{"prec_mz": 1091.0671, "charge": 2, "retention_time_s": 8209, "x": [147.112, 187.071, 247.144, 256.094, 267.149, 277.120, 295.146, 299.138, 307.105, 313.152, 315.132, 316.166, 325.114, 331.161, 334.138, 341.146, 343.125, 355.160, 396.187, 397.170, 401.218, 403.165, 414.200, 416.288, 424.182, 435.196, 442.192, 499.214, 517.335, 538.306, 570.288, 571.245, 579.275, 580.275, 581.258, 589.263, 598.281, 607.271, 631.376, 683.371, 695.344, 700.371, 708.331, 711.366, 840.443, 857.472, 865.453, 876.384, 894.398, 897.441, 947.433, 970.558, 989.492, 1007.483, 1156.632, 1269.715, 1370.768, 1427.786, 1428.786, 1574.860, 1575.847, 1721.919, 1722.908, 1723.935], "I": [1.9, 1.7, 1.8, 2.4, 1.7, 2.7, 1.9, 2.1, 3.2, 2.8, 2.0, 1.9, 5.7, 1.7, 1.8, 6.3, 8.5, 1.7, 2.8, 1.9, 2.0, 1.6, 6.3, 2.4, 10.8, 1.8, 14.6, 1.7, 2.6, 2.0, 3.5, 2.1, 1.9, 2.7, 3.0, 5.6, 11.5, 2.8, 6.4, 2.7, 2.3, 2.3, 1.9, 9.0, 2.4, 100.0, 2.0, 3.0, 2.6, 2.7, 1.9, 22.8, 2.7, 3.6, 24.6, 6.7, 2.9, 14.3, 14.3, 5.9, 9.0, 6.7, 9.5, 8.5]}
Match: EGSSVFFGTLWIPENTGVIK
Probability correct: 99%
Molecular formula: C102H153N23O30 | Intensity explained: 73% | Cleavages seen: 13 of 19 | Protein: MOSC domain-containing protein (B9G79_07485, A0A1Z3N7J6) | Residues: 235-254 | Taxon: Bdellovibrio bacteriovorus | Precursor neutral mass: 2180.120 Da
Peak annotations: 147.112 [y1], 416.288 [y4], 517.335 [y5], 631.376 [y6], 857.472 [y8], 970.558 [y9], 1156.632 [y10], 1269.715 [y11], 1370.768 [y12], 1427.786 [y13], 1574.860 [y14], 1721.919 [y15], 187.071 [b2], 607.271 [b6], 840.443 [y8-17], 256.094 [b3-18], 343.125 [b4-18], 442.192 [b5-18], 589.263 [b6-18], 894.398 [b9-18], 1007.483 [b10-18], 579.275 [a6], 247.144 [int. VF], 267.149 [int. FF-28], 295.146 [int. FF], 331.161 [int. GSSV], 341.146 [int. PEN], 401.218 [int. TLW], 499.214 [int. PENTG], 598.281 [int. PENTGV], 1428.786 [y13+i], 1722.908 [y15+i]

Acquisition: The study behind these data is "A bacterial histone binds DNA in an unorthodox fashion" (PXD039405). Sample details: organism: Bdellovibrio bacteriovorus; material: cells; extract: whole cell extract; method: Q Exactive, HCD, 120 min gradient. The peptides come from proteins digested with trypsin. Fragmented using HCD.